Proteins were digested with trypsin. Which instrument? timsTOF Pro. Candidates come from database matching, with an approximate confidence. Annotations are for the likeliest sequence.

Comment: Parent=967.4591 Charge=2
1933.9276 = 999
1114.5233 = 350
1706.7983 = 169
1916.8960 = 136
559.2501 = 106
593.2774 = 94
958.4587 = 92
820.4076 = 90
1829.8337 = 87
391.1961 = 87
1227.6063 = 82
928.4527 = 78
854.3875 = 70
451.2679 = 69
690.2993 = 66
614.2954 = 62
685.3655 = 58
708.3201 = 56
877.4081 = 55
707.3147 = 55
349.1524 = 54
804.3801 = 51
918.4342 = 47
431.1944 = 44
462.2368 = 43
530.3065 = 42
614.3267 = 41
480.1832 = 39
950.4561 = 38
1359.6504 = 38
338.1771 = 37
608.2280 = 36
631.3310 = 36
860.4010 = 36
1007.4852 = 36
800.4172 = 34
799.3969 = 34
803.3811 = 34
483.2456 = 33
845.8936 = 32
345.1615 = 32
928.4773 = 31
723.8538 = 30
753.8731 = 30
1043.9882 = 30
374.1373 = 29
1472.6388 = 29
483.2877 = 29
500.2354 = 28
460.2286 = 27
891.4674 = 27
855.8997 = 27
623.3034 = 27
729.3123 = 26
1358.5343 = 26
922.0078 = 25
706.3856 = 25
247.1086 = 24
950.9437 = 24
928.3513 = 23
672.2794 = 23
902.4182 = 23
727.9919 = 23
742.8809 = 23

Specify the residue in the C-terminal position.
That is arginine (R).

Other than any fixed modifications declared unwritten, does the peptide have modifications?
No, there is none to report.

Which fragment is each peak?
1114.5233: y9
1706.7983: y14
559.2501: b5-NH3
958.4587: precursor-H2O(2+)
820.4076: b7
391.1961: b3
1227.6063: y10
928.4527: y7
451.2679: y3
690.2993: b6-NH3
614.2954: y10(2+)
685.3655: y5
877.4081: b8
707.3147: b6
349.1524: internal YAN
431.1944: internal MLGE
462.2368: b4
614.3267: y4
338.1771: y2
860.4010: b8-NH3
799.3969: y6
803.3811: b7-NH3

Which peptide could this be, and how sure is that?
VQYANMLGEENAYLYR
Assignment confidence: 99%

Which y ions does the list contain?
y2, y3, y4, y5, y6, y7, y9, y10 and y14.

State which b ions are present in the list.
b3, b4, b6, b7 and b8.

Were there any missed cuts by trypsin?
No missed sites.